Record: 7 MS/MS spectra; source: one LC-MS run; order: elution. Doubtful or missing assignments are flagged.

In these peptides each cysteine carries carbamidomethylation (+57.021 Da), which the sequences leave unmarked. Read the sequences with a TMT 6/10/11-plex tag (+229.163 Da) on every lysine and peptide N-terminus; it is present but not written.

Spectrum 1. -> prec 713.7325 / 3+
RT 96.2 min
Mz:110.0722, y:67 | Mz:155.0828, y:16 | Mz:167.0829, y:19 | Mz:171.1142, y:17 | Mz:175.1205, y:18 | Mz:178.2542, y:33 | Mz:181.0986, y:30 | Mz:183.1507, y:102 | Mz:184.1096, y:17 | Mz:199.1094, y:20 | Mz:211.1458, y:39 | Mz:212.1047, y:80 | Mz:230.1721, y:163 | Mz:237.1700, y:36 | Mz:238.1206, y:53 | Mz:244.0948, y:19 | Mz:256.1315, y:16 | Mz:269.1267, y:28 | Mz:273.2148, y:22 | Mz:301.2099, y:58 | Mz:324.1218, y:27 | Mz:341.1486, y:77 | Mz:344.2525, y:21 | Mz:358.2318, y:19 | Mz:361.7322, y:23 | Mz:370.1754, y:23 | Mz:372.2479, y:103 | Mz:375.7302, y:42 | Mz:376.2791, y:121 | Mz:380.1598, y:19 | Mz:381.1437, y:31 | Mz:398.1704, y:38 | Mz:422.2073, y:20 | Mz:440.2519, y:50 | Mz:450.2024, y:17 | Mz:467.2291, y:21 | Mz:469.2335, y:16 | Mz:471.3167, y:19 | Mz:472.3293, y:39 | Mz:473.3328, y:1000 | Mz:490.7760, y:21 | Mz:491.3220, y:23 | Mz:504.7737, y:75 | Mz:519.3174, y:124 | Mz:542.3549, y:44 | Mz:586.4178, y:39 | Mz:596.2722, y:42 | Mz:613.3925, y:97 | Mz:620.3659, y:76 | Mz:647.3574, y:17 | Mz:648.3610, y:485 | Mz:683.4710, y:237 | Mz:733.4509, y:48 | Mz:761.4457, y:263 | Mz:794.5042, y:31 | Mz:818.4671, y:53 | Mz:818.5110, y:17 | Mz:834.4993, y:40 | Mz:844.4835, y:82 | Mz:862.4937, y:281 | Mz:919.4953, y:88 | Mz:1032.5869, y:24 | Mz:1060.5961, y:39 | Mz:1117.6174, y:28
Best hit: QIAAHEEVIPLEELYR
Posterior probability: 90%
Could also be: none
Peaks accounted for:
y1	175.1205
y7	919.4953
y8	1032.5869
b1	358.2318
b2	471.3167
b3	542.3549
b4	613.3925
b5++	375.7302
b6++	440.2519
b7++	504.7737
imm H	110.0722
cleaved tag	230.1721

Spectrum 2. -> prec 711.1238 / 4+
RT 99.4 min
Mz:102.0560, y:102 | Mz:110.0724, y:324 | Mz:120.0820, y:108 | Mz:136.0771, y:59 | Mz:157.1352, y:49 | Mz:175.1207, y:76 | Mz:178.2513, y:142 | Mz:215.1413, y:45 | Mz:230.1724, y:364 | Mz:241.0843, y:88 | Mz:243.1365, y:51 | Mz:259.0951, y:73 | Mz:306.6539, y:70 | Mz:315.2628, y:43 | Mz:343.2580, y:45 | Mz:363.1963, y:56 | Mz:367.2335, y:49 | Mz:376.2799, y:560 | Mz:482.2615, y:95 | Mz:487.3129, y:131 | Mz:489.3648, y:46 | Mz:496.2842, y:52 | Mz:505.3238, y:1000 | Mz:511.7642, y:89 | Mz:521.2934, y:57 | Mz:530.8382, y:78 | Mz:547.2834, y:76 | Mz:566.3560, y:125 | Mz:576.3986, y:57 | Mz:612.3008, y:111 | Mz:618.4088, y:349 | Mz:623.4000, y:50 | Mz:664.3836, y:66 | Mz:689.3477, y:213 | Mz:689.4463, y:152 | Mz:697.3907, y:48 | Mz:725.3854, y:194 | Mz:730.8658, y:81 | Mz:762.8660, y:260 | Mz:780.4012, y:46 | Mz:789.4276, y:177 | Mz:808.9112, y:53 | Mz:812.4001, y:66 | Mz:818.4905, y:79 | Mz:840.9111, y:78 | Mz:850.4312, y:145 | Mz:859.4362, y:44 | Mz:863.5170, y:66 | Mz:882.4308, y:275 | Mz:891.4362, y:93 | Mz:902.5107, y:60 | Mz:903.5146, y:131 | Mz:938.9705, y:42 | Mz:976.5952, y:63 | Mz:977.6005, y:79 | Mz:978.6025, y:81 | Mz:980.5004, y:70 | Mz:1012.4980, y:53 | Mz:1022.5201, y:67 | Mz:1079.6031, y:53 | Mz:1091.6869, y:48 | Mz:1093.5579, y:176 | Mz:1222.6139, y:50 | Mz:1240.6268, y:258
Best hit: unassigned

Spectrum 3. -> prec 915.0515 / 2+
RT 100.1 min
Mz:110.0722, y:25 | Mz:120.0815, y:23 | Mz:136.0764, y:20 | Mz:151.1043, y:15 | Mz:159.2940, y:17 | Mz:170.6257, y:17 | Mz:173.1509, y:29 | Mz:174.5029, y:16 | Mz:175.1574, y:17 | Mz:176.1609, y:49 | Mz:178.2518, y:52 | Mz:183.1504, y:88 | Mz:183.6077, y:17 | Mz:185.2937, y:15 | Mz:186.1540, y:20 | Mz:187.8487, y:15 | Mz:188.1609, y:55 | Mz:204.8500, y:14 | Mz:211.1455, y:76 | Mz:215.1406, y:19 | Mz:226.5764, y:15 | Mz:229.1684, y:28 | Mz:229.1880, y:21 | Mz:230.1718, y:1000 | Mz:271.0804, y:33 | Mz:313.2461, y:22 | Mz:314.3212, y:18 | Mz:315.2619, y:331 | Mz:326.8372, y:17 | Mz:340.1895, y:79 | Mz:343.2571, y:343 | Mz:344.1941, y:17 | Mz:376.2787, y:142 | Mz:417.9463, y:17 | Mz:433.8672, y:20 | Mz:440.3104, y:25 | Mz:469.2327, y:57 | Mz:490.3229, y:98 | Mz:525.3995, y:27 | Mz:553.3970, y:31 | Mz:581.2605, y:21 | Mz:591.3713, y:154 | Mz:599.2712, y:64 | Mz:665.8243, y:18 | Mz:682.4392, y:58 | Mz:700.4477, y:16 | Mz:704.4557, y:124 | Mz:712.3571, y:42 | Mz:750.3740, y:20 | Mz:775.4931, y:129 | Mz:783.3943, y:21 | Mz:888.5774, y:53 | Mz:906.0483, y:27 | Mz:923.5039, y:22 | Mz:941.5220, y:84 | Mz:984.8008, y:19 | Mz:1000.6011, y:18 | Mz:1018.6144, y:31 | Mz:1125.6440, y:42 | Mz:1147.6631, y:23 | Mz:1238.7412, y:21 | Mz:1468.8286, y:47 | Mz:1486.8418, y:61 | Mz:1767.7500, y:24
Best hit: no confident match

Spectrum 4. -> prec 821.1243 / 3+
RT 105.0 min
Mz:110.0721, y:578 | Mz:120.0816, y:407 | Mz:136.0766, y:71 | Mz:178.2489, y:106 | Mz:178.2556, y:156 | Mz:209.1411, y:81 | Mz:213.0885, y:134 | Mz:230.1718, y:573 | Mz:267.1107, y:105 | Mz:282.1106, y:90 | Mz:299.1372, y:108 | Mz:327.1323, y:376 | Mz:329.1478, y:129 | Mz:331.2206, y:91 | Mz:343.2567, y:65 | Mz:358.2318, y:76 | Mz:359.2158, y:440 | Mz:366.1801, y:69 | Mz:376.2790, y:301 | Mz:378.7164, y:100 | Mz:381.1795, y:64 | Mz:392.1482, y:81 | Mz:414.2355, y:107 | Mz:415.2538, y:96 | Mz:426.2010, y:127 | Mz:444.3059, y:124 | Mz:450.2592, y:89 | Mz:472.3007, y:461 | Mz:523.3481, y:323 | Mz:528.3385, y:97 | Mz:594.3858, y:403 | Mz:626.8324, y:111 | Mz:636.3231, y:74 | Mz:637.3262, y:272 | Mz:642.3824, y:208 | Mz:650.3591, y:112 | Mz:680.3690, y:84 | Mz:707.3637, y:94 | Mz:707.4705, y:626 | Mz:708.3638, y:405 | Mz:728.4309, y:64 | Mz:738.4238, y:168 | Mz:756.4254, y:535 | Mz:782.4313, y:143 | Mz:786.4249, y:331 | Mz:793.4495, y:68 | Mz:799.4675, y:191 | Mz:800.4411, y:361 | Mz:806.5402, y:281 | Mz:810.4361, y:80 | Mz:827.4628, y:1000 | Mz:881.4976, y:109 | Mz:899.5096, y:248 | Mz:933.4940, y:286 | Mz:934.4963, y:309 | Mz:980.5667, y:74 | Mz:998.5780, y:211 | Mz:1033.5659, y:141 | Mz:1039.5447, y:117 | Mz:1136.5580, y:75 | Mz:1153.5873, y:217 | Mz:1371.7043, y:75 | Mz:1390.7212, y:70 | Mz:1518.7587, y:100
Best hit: EIP[Oxidation]SQVVFEDEHVLAFK
Posterior probability: 70%
Could also be: other (30%)
Peaks accounted for:
y1	376.2790
y2	523.3481
y3	594.3858
y4	707.4705
y5	806.5402
b1	359.2158
b2	472.3007
b5	800.4411
b6	899.5096
b7	998.5780
b11	1518.7587
b14++	934.4963
b5-H2O	782.4313
b6-H2O	881.4976
b7-H2O	980.5667
b10-H2O	1371.7043
a1	331.2206
a2	444.3059
internal EH	267.1107
internal P[Oxidation]SQ	329.1478
internal EHV	366.1801
internal FED	392.1482
internal SQVV	414.2355
imm H	110.0721
imm F	120.0816
cleaved tag	230.1718

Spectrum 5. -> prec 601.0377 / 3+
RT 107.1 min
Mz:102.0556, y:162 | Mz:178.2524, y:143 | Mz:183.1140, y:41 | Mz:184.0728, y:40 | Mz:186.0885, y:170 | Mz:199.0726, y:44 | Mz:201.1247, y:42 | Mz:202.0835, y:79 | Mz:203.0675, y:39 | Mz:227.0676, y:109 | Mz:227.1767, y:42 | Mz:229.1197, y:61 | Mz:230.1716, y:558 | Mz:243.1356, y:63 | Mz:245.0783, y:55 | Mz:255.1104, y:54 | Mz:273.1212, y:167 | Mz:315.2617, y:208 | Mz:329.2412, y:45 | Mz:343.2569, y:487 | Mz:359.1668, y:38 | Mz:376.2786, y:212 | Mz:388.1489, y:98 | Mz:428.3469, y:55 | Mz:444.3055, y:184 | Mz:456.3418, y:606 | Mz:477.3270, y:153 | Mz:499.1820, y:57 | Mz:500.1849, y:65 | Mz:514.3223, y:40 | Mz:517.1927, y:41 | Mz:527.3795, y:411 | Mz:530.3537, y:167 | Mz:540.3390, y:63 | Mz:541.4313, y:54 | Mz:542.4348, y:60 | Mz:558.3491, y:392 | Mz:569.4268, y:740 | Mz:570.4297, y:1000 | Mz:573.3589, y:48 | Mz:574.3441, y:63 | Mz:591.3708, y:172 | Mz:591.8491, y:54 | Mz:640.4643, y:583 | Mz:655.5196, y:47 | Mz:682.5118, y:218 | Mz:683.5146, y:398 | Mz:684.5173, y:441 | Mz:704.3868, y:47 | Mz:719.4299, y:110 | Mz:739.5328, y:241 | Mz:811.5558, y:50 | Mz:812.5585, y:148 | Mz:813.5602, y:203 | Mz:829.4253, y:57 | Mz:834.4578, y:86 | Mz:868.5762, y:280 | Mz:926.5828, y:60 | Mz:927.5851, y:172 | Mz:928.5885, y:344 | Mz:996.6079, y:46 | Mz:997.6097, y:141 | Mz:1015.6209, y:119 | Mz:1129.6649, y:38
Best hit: ILAIVEVDGANTK
Posterior probability: 99%
Could also be: none
Peaks accounted for:
y1	376.2786
y2	477.3270
y3	591.3708
y5	719.4299
y6	834.4578
b1	343.2569
b2	456.3418
b3	527.3795
b4	640.4643
b5	739.5328
b6	868.5762
y3-H2O	573.3589
y3-NH3	574.3441
a1	315.2617
a2	428.3469
imm E	102.0556
cleaved tag	230.1716

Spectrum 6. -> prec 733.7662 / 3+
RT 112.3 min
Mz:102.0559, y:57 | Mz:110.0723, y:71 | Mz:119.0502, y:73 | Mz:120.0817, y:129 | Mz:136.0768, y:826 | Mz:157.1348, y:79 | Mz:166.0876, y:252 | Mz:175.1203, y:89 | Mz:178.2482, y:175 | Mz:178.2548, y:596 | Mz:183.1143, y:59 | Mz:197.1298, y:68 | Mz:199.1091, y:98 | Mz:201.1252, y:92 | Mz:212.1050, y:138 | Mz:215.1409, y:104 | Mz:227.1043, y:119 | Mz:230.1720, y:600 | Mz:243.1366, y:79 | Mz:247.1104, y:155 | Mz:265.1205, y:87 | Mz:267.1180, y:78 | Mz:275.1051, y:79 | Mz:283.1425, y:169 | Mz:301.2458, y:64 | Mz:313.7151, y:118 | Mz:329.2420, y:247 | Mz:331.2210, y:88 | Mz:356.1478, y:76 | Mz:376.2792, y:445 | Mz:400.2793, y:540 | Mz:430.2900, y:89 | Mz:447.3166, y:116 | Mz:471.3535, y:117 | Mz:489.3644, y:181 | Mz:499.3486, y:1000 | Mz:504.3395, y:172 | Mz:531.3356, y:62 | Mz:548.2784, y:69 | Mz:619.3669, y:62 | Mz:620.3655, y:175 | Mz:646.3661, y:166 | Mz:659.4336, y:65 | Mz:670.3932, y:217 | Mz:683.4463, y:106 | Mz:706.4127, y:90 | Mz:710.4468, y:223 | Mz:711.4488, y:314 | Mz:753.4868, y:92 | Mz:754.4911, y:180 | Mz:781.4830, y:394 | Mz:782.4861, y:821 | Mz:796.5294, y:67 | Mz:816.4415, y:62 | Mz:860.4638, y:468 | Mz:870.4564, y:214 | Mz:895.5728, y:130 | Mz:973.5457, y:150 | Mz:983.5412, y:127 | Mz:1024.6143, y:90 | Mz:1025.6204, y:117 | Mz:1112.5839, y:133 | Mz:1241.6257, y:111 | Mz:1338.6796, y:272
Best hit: TISDVDLITESLGHIK
Posterior probability: 99%
Could also be: none
Peaks accounted for:
y1	376.2792
y2	489.3644
y3++	313.7151
y4	683.4463
y5	796.5294
b1	331.2210
b3	531.3356
b4	646.3661
b6	860.4638
b7	973.5457
y2-H2O	471.3535
imm E	102.0559
imm H	110.0723
cleaved tag	230.1720

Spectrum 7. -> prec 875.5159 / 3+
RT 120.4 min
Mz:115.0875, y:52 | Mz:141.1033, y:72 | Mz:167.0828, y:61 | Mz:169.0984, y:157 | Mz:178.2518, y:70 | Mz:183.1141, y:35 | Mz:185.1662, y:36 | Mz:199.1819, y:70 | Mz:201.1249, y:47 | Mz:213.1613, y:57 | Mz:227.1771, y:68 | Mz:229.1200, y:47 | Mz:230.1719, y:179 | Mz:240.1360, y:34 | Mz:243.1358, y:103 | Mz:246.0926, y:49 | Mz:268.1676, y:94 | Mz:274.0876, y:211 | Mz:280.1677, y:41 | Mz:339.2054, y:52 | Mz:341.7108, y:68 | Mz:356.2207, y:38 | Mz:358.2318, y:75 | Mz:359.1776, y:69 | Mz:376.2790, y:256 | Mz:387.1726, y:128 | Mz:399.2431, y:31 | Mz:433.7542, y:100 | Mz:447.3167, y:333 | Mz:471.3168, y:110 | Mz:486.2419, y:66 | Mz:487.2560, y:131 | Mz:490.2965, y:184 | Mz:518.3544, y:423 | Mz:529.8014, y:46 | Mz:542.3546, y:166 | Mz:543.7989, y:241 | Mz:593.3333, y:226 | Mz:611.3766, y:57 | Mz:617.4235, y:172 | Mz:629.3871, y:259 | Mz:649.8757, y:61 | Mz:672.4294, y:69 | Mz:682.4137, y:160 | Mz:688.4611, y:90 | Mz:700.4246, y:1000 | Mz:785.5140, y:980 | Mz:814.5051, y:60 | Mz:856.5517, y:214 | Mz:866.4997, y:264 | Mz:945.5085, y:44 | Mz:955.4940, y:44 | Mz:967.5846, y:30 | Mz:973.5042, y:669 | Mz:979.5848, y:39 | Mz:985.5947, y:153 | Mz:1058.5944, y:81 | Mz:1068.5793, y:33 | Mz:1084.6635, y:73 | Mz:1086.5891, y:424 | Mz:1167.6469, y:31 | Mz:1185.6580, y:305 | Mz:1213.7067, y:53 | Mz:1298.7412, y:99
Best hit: QLASAP[Oxidation]CIVLLEVEAPAVAAK
Posterior probability: 90%
Could also be: none
Peaks accounted for:
y1	376.2790
y2	447.3167
y3	518.3544
y4	617.4235
y5	688.4611
y6	785.5140
y7	856.5517
y8	985.5947
y9	1084.6635
y10	1213.7067
b1	358.2318
b2	471.3168
b3	542.3546
b4	629.3871
b5	700.4246
b7	973.5042
b8	1086.5891
b9	1185.6580
b10	1298.7412
y8-H2O	967.5846
b4-H2O	611.3766
b5-H2O	682.4137
b7-H2O	955.4940
b8-H2O	1068.5793
b9-H2O	1167.6469
a5	672.4294
a7	945.5085
a8	1058.5944
internal AP-CO	141.1033
internal AP	169.0984
internal IV-CO	185.1662
internal LL-CO	199.1819
internal EV-CO	201.1249
internal IV	213.1613
internal LL	227.1771
internal EV	229.1200
internal APA	240.1360
internal LE	243.1358
internal P[Oxidation]C-CO	246.0926
internal PAV	268.1676
internal P[Oxidation]C	274.0876
internal APAV	339.2054
internal LLE	356.2207
internal P[Oxidation]CI	387.1726
internal P[Oxidation]CIV	486.2419
cleaved tag	230.1719

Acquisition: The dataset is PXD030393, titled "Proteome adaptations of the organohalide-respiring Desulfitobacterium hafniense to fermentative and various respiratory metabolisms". The sample comes from Desulfitobacterium hafniense DCB-2. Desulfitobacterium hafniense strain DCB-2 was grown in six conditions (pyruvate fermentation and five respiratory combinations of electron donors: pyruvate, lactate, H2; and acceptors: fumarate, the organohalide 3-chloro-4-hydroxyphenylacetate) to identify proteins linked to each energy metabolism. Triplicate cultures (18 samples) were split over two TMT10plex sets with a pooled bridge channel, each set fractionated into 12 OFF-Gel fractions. Experimental condition: strain: DCB-2; material: cells; extract: OFF-Gel peptide fraction; fraction: 02. Proteolysis: trypsin. How were the spectra acquired? On Orbitrap Fusion Lumos, using HCD.